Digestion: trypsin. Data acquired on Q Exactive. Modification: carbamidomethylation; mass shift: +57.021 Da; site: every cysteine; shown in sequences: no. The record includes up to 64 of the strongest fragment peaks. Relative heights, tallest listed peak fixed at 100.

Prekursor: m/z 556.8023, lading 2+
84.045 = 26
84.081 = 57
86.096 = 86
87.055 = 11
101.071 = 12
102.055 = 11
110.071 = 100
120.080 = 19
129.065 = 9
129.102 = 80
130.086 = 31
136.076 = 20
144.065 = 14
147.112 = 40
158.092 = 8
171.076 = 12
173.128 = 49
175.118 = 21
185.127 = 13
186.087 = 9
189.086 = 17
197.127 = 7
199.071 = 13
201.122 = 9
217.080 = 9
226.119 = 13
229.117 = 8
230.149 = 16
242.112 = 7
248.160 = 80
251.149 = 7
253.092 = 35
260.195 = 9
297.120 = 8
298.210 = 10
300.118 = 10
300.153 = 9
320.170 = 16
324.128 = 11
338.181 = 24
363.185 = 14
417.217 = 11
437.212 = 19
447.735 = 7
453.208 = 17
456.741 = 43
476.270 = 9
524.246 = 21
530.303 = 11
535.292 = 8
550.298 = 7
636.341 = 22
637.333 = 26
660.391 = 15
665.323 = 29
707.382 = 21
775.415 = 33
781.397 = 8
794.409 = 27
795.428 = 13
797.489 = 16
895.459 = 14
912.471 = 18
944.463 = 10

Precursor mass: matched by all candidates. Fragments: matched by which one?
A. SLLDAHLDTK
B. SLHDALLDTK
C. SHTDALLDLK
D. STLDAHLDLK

The answer is B, SLHDALLDTK. Number of matched b and y ions: 8 for A, 13 for B, 2 for C and 3 for D.

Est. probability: 99%
Peak annotations:
110.071: immonium H
86.096: immonium L/I
129.102: y1-H2O
248.160: y2
84.081: immonium K-NH3
173.128: a2
456.741: y8++
147.112: y1
253.092: internal HD
775.415: y7
130.086: y1-NH3
637.333: b6
338.181: b3
524.246: b5
437.212: internal LHDA
912.471: y8
189.086: internal DT-CO
453.208: b4
320.170: b3-H2O
230.149: y2-H2O
660.391: y6
363.185: y3
895.459: y8-NH3
185.127: internal AL
199.071: internal DT-H2O
324.128: internal HDA
298.210: internal ALL
201.122: b2
476.270: y4
300.153: internal DAL
217.080: internal DT
229.117: internal LD
251.149: internal LH
447.735: y8-H2O++